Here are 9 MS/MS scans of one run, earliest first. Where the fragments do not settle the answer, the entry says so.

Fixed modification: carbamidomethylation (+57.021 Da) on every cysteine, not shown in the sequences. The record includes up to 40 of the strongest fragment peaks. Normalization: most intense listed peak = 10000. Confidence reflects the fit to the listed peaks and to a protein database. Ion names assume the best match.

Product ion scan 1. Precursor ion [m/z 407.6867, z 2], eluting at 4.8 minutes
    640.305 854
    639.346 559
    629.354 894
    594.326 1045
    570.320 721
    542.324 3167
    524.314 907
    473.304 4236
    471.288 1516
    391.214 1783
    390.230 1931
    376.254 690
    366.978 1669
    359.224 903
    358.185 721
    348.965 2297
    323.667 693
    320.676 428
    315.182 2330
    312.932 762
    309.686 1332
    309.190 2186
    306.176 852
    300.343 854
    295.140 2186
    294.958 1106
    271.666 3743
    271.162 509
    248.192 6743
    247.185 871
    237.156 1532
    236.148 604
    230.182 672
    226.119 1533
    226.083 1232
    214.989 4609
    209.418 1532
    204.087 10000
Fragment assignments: 248.192 y2 +PK[+4.0251] | 376.254 y3 +Q | 473.304 y4 +P | 237.156 y4^2 | 640.305 y5 +S[+79.9663] | 230.182 y2-H2O | 359.224 y3-NH3 | 542.324 y5-H3PO4 | 271.666 y5-H3PO4^2 | 629.354 y6-H3PO4 | 315.182 y6-H3PO4^2
Possible peptides:
  SSS[+79.9663]PQPK[+4.0251] (prob. 99%)

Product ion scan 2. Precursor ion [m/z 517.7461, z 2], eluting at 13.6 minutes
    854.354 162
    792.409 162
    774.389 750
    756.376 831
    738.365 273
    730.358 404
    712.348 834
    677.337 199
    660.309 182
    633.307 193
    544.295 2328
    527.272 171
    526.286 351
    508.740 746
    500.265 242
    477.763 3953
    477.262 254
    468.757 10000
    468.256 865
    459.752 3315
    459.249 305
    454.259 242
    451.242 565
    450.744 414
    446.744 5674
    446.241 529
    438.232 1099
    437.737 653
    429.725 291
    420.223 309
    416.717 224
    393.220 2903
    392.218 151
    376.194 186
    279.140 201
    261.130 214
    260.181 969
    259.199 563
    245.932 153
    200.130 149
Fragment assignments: 393.220 y3 +PDR[+6.0201] | 260.181 b2 +R[+6.0201]P | 854.354 b7 | 279.140 y2-NH3 | 376.194 y3-NH3 | 677.337 y6-H3PO4 | 774.389 y7-H3PO4 | 544.295 b5-H3PO4 | 756.376 b7-H3PO4 | 468.757 precursor-H3PO4^2 | 508.740 precursor-H2O^2
Possible peptides:
  R[+6.0201]PNTS[+79.9663]PDR[+6.0201] (prob. 95%)
  R[+6.0201]PNT[+79.9663]SPDR[+6.0201] (prob. 5%)

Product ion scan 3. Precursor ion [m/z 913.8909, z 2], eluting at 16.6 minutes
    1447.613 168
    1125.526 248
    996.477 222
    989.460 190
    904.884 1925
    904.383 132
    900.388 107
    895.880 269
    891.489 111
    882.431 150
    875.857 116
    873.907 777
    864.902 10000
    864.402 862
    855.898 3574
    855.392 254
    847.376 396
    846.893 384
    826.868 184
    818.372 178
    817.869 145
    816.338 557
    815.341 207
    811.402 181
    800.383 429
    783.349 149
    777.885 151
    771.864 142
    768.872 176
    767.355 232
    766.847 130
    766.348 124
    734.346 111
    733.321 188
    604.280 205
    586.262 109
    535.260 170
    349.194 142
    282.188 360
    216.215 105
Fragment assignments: 282.188 y2 +TR[+6.0201] | 811.402 y7 | 882.431 y8 +A | 996.477 y9 +N | 1125.526 y10 +E | 349.194 b3 +EGR[+6.0201] | 535.260 b5 +GE | 771.864 y14-H3PO4^2 | 800.383 y15-H3PO4^2 | 604.280 b6-H3PO4 | 733.321 b7-H3PO4 | 1447.613 b14-H3PO4 | 864.902 precursor-H3PO4^2 | 904.884 precursor-H2O^2
Possible peptides:
  EGR[+6.0201]GES[+79.9663]ENAGTNQETR[+6.0201] (prob. 99%)

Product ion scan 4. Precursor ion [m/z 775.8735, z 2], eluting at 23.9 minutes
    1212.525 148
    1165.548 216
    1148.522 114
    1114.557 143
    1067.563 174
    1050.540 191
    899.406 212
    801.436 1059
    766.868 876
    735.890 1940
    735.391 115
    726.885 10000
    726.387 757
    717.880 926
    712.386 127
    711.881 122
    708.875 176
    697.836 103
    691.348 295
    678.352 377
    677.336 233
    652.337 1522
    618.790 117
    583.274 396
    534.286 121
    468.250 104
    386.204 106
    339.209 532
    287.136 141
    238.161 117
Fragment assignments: 238.161 y2 +GR[+6.0201] | 339.209 y3 +T | 468.250 y4 +E | 652.337 y6 +PS | 1165.548 y10 | 583.274 y10^2 | 618.790 y11^2 +A | 697.836 y13^2 +SA | 386.204 b5 | 899.406 b9 | 1212.525 b12 +PSE | 1067.563 y10-H3PO4 | 1148.522 y10-NH3 | 534.286 y10-H3PO4^2 | 801.436 b9-H3PO4 | 1114.557 b12-H3PO4 | 726.885 precursor-H3PO4^2 | 766.868 precursor-H2O^2 | 287.136 internal GSAA
Possible peptides:
  VGSAAPSR[+6.0201]S[+79.9663]PSETGR[+6.0201] (prob. 85%)
  VGSAAPS[+79.9663]R[+6.0201]SPSETGR[+6.0201] (prob. 15%)

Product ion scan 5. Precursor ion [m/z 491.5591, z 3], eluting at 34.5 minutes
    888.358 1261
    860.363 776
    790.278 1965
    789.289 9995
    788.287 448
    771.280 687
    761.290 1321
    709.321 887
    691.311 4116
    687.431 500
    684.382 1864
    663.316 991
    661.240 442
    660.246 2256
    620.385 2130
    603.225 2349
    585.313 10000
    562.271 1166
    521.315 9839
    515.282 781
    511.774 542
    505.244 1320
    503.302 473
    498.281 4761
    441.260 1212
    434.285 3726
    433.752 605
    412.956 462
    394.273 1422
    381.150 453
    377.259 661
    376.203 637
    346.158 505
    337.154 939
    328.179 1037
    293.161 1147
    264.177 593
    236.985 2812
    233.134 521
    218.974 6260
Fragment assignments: 328.179 y2 +M[+15.9949]R[+6.0201] | 441.260 y3 +L | 498.281 y4 +G | 585.313 y5 +S | 293.161 y5^2 | 684.382 y6 +V | 603.225 b5 | 660.246 b6 +G | 789.289 b7 +E | 888.358 b8 +V | 264.177 y2-CH4SO | 377.259 y3-CH4SO | 434.285 y4-CH4SO | 521.315 y5-CH4SO | 620.385 y6-CH4SO | 233.134 b2-NH3 | 376.203 b4-H3PO4 | 505.244 b5-H3PO4 | 562.271 b6-H3PO4 | 691.311 b7-H3PO4 | 771.280 b7-H2O | 346.158 b7-H3PO4^2 | 761.290 a7 | 860.363 a8
Possible peptides:
  SR[+6.0201]S[+79.9663]GEGEVSGLM[+15.9949]R[+6.0201] (prob. 85%)
  S[+79.9663]R[+6.0201]SGEGEVSGLM[+15.9949]R[+6.0201] (prob. 10%)

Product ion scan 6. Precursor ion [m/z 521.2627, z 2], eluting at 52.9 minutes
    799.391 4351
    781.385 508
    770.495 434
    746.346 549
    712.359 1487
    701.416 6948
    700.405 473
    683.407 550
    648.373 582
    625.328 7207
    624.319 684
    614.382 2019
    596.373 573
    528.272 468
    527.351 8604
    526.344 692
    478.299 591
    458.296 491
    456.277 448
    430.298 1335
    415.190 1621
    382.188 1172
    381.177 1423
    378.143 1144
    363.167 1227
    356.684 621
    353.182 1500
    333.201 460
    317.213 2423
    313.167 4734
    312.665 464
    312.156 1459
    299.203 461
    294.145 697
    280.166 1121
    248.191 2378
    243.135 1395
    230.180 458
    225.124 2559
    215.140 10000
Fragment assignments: 248.191 y2 +PK[+4.0251] | 415.190 y3 +S[+79.9663] | 528.272 y4 +I | 625.328 y5 +P | 313.167 y5^2 | 712.359 y6 +S | 356.684 y6^2 | 799.391 y7 +S | 243.135 b2 +EL | 230.180 y2-H2O | 317.213 y3-H3PO4 | 430.298 y4-H3PO4 | 527.351 y5-H3PO4 | 614.382 y6-H3PO4 | 701.416 y7-H3PO4 | 781.385 y7-H2O | 225.124 b2-H2O | 312.156 b3-H2O | 215.140 a2 | 378.143 internal PIS[+79.9663]
Possible peptides:
  ELSSPIS[+79.9663]PK[+4.0251] (prob. 99%)

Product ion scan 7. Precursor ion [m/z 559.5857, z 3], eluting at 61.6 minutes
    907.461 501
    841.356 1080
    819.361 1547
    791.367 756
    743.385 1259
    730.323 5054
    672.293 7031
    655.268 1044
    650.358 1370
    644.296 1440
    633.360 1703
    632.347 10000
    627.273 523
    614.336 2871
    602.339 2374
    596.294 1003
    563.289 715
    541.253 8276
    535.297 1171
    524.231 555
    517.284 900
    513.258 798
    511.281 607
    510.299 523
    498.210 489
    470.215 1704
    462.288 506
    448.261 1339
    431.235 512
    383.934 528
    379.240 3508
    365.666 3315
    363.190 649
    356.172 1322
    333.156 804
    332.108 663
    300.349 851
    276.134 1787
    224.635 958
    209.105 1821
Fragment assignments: 379.240 y3 +PTR[+6.0201] | 730.323 y6 +PSS[+79.9663] | 365.666 y6^2 | 209.105 b2 +AH | 356.172 b3 +F | 470.215 b4 +N | 541.253 b5 +A | 672.293 b6 +M | 819.361 b7 +F | 448.261 y4-H3PO4 | 224.635 y4-H3PO4^2 | 535.297 y5-H3PO4 | 632.347 y6-H3PO4 | 841.356 y7-NH3 | 524.231 b5-NH3 | 655.268 b6-NH3 | 513.258 a5 | 644.296 a6 | 791.367 a7 | 276.134 internal FQ | 333.156 internal FNA
Possible peptides:
  AHFNAMFQPSS[+79.9663]PTR[+6.0201] (prob. 98%)

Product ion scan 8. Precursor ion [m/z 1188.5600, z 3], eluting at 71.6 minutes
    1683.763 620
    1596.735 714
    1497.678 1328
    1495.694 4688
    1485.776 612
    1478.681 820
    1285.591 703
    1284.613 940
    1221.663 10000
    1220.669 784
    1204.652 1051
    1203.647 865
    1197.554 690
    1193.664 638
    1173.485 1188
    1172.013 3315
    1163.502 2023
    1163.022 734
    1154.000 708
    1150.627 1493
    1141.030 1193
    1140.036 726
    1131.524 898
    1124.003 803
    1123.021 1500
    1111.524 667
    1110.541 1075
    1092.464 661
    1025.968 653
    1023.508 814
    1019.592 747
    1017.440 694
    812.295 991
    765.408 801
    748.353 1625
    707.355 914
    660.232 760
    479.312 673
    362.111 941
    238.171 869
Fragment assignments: 238.171 y2 +SK[+4.0251] | 479.312 y4 +QL | 765.408 y7 +GND | 1023.508 y10 +GSN | 1110.541 y11 +S | 1197.554 y12 +S | 1284.613 y13 +S | 1495.694 y15 +PN | 748.353 y15^2 | 1596.735 y16 +T | 1683.763 y17 +S | 1172.013 y23^2 | 1019.592 b9 | 1150.627 b10 +M | 1221.663 b11 +A | 1478.681 y15-NH3 | 1123.021 y23-H3PO4^2 | 1163.022 y23-H2O^2 | 1163.502 y23-NH3^2 | 1203.647 b11-H2O | 1204.652 b11-NH3 | 1025.968 b19-H2O^2 | 1131.524 b21-H2O^2 | 1193.664 a11 | 362.111 internal PPS[+79.9663]
Possible peptides:
  K[+4.0251]PYVSLAQQMAPPS[+79.9663]PSNSTPNSSSGSNGNDQLSK[+4.0251] (prob. 65%)
  K[+4.0251]PYVSLAQQMAPPSPS[+79.9663]NSTPNSSSGSNGNDQLSK[+4.0251] (prob. 20%)

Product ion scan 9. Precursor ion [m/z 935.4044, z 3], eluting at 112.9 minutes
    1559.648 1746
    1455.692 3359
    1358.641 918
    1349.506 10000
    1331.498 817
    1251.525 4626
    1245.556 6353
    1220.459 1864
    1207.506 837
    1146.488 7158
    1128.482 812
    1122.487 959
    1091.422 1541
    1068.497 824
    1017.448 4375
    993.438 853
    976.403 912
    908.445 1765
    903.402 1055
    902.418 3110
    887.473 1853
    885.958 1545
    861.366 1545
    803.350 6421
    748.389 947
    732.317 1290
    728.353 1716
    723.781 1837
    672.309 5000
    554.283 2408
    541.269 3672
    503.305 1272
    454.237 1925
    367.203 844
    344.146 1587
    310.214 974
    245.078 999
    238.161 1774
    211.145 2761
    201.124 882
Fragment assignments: 238.161 y2 +GR[+6.0201] | 367.203 y3 +E | 454.237 y4 +S | 541.269 y5 +S | 672.309 y6 +M | 803.350 y7 +M | 902.418 y8 +V | 1017.448 y9 +D | 1146.488 y10 +E | 1245.556 y11 +V | 1358.641 y12 +I | 1455.692 y13 +P | 728.353 y13^2 | 732.317 b6 | 861.366 b7 +E | 1091.422 b9 +DD | 1220.459 b10 +E | 1349.506 b11 +E | 723.781 b12^2 +P | 1559.648 b13 +I | 1128.482 y10-H2O | 503.305 b5-H3PO4 | 993.438 b9-H3PO4 | 1122.487 b10-H3PO4 | 1251.525 b11-H3PO4 | 1331.498 b11-H2O | 211.145 internal PI | 245.078 internal ED | 310.214 internal PIV | 344.146 internal VED | 554.283 internal PIVED
Possible peptides:
  R[+6.0201]GTS[+79.9663]LMEDDEEPIVEDVMMSSEGR[+6.0201] (prob. 70%)
  R[+6.0201]GT[+79.9663]SLMEDDEEPIVEDVMMSSEGR[+6.0201] (prob. 30%)

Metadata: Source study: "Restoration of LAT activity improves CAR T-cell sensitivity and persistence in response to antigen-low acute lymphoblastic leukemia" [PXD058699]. The sample analysed here came from Homo sapiens. Experimental condition: strain: Jurkat (CD22BBz CAR clone) co-incubated with NALM6; material: cells; time: 15 min co-incubation; extract: phosphopeptides (TiO2 and Fe-NTA enrichment); fraction: high pH fraction 11. For digestion, trypsin was used. How were the spectra acquired? On Q Exactive HF-X, using HCD.